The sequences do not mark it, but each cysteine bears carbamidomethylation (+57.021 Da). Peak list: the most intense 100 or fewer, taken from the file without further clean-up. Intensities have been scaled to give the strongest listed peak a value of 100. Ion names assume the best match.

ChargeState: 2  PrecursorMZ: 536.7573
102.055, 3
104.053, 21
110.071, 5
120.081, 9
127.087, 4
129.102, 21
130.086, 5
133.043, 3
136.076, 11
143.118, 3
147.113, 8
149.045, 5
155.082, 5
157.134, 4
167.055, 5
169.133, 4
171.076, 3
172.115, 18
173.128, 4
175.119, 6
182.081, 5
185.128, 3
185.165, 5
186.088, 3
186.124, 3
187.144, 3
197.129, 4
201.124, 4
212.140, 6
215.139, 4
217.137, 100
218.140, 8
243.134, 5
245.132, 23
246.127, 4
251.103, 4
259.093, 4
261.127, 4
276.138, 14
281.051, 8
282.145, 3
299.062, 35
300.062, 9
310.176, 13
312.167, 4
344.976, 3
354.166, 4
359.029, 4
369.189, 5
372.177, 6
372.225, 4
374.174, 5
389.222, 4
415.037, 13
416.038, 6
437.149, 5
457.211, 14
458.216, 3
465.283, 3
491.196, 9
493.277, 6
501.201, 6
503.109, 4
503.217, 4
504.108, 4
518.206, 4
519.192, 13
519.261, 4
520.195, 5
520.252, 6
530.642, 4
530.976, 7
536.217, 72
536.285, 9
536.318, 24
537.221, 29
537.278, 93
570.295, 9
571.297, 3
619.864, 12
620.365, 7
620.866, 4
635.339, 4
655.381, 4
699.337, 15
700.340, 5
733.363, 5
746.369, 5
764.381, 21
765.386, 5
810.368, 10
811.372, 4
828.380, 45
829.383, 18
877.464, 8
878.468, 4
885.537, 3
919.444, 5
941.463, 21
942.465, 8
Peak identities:
ion	m/z
a2	217.14
y6	828.38
b2	245.13
imm. M	104.05
y7	941.46
y6-64	764.38
y6 iso1	829.38
y5	699.34
y3	457.21
y2	310.18
imm. Y	136.08
y6-18	810.37
y4	570.30
y7-64	877.46
a2 iso1	218.14
y7 iso1	942.47
internal LEE	372.18
y5 iso1	700.34
b3	374.17
y1	182.08
y6-64 iso1	765.39
y7-64 iso1	878.47
b4	503.22
y5-64	635.34
y6-18 iso1	811.37
internal LEE-18	354.17
internal IM[Oxidation]K	389.22
y4 iso1	571.30
imm. E	102.06
y3 iso1	458.22
Assignment: MLEEIM[Oxidation]KY
Est. probability: 99%
Modifications: oxidation on M6
Elemental formula: C47H77N9O15S2
Calculated monoisotopic mass: 1071.4981 Da
Error: +1.9 ppm
Intensity explained: 39%
Bonds covered: 7 of 7
Protein's organism: Homo sapiens
Specificity: one end was not made by the enzyme

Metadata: The sample was prepared from Homo sapiens. Digest: trypsin. These are HCD spectra acquired on Orbitrap Fusion Lumos.